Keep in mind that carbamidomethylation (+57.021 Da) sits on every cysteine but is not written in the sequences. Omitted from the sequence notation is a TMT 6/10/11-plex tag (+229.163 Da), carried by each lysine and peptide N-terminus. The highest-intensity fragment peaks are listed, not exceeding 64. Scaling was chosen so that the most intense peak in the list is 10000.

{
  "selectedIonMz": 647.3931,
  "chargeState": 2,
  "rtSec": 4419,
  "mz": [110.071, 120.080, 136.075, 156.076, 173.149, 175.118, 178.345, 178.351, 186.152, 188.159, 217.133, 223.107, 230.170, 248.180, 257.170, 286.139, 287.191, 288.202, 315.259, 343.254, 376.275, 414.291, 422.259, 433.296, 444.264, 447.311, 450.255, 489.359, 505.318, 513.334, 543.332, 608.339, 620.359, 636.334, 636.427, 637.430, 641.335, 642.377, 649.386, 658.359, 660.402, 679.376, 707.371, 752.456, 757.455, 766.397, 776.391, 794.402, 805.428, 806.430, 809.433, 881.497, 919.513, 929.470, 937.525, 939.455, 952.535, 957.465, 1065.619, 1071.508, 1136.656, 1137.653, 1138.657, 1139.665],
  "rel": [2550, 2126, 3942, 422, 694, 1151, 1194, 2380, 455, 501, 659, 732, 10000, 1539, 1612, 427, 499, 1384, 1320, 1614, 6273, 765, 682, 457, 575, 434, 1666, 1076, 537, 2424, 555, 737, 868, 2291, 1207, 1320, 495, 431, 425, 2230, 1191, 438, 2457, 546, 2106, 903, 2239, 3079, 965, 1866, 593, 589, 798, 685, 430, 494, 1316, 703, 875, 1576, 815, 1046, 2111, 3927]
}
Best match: DVVDFLK
Posterior probability: 90%
Competing matches: none
PTMs: only the fixed ones
Elemental formula: C55[13C]8H102N10[15N]2O16
Bond coverage: 5 of 6
Protein: UL16-binding protein 1 (ULBP1, Q9BZM6)
Position in protein: 96-102
Protein's organism: Homo sapiens
Precursor neutral mass: 1292.772 Da
Ions assigned: 376.275 = y(1); 489.359 = y(2); 636.427 = y(3); 444.264 = b(2); 543.332 = b(3); 658.359 = b(4); 805.428 = b(5); 120.080 = imm. F; 230.170 = intact tag

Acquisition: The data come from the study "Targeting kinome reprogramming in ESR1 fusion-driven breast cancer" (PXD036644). Species in the dataset: Homo sapiens and Mus musculus. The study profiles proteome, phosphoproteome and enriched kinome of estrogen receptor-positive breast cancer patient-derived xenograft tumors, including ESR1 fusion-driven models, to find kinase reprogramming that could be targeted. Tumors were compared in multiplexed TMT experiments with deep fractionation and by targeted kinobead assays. Sample details: material: patient-derived xenograft tumor; clinical group: ER-positive breast cancer; fraction: 04. enzyme=trypsin. Acquisition: HCD on LTQ Orbitrap.